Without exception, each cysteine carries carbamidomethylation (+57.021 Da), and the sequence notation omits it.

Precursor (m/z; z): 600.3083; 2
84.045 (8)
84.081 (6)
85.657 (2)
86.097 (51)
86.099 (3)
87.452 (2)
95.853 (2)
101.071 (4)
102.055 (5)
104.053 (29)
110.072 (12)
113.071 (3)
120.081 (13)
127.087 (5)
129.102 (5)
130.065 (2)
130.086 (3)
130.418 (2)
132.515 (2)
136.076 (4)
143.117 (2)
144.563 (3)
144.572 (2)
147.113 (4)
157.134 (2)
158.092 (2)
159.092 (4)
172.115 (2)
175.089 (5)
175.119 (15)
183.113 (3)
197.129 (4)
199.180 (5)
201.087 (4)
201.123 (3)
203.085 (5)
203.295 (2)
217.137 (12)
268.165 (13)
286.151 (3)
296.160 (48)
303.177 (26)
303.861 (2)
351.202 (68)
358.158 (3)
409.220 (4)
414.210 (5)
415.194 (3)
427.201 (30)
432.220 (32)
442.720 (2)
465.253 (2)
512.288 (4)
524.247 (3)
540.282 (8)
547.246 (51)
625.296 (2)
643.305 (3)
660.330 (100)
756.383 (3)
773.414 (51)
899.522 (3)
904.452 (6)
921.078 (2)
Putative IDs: {"[Gln->pyro-Glu]-QLAMILDEQR": "99%"}
Modified residues: cyclisation to pyroglutamate on the N-terminus; Elemental formula: C51H86N14O17S; Cleavages seen: 7 of 9; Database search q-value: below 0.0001; From protein: Lectin, mannose-binding, 1 (lman1, A0A8C4H2J1); Organism: Dicentrarchus labrax; Measured neutral mass: 1198.602 Da; Order not fixed by the main ion series: Q1-A3
Annotated peaks:
84.045 (8) a1
84.081 (6) ?
85.657 (2) ?
86.097 (51) L/I immonium
86.099 (3) ?
87.452 (2) ?
95.853 (2) ?
101.071 (4) Q immonium
102.055 (5) E immonium
104.053 (29) M immonium
110.072 (12) ?
113.071 (3) ?
120.081 (13) ?
127.087 (5) ?
129.102 (5) ?
130.065 (2) ?
130.086 (3) ?
130.418 (2) ?
132.515 (2) ?
136.076 (4) ?
143.117 (2) ?
144.563 (3) ?
144.572 (2) ?
147.113 (4) ?
157.134 (2) ?
158.092 (2) y1-NH3
159.092 (4) ?
172.115 (2) ?
175.089 (5) internal AM-CO
175.119 (15) y1
183.113 (3) ?
197.129 (4) a2
199.180 (5) ?
201.087 (4) ?
201.123 (3) ?
203.085 (5) internal AM
203.295 (2) ?
217.137 (12) ?
268.165 (13) a3
286.151 (3) y2-NH3
296.160 (48) b3
303.177 (26) y2
303.861 (2) ?
351.202 (68) ?
358.158 (3) internal LDE
409.220 (4) ?
414.210 (5) y3-H2O
415.194 (3) y3-NH3
427.201 (30) b4
432.220 (32) y3
442.720 (2) ?
465.253 (2) ?
512.288 (4) a5
524.247 (3) ?
540.282 (8) b5
547.246 (51) y4
625.296 (2) ?
643.305 (3) y5-NH3
660.330 (100) y5
756.383 (3) y6-NH3
773.414 (51) y6
899.522 (3) ?
904.452 (6) y7
921.078 (2) ?

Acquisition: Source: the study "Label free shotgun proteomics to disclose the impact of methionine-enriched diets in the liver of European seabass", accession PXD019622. Biological source: Dicentrarchus labrax. The sample: material: liver; time: 85 days of feeding. The peptides come from proteins digested with trypsin. Spectra were acquired on Q Exactive.